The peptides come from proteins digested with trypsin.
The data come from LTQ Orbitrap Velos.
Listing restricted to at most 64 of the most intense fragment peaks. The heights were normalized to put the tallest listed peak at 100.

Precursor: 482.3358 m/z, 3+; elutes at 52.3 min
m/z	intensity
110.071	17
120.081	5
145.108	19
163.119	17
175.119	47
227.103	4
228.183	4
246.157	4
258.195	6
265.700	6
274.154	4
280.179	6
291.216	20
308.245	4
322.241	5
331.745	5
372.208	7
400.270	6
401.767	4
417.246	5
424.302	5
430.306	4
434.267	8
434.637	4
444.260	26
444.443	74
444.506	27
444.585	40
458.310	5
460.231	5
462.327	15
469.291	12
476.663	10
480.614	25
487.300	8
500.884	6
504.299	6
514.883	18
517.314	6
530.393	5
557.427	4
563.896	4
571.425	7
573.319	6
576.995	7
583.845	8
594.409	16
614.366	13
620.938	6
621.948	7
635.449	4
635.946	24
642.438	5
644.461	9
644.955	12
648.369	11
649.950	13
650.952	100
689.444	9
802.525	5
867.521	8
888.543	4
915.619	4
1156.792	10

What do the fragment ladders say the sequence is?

The precursor's neutral mass is 1443.986 Da, given m/z 482.3358 and charge 3+.

y ions, from the C-terminus, starting at water plus a proton (19.018):
y1 175.119: +156.101 = R
y3 417.246: +242.127 = maybe E + L/I; order not shown
y4 689.444: +272.198 = K(+144.10)
y5 802.525: +113.081 = L/I
y6 915.619: +113.094 = L/I
Between the last y ion and the whole peptide (MH+): 529.37 = maybe K(+144.10) + L/I, after taking off the terminal +144.10; order not shown

b series, N-terminal residue first, counted from a proton (1.007):
b1 258.195: +257.188 = L/I with the terminal +144.10
b2 530.393: +272.198 = K(+144.10)

From these steps alone: [iTRAQ4plex]-LK[iTRAQ4plex]LLK[iTRAQ4plex](242.127 Da)R. L = Leu or Ile.

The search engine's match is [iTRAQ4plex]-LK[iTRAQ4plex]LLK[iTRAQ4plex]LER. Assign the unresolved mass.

242.127 Da is LE, whose residues add up to 242.127.
Total: 1443.987 Da calculated, 1443.986 Da from the precursor.

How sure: 99%
Peak assignments: 145.11 -> whole tag, 175.12 -> y1, 258.20 -> b1, 265.70 -> b2 2+, 322.24 -> b3 2+, 401.77 -> y5 2+, 417.25 -> y3, 458.31 -> y6 2+, 476.66 -> precursor-NH3 3+, 514.88 -> b5 2+, 530.39 -> b2, 571.43 -> b6 2+, 594.41 -> y7 2+, 635.95 -> b7 2+, 689.44 -> y4, 802.53 -> y5, 915.62 -> y6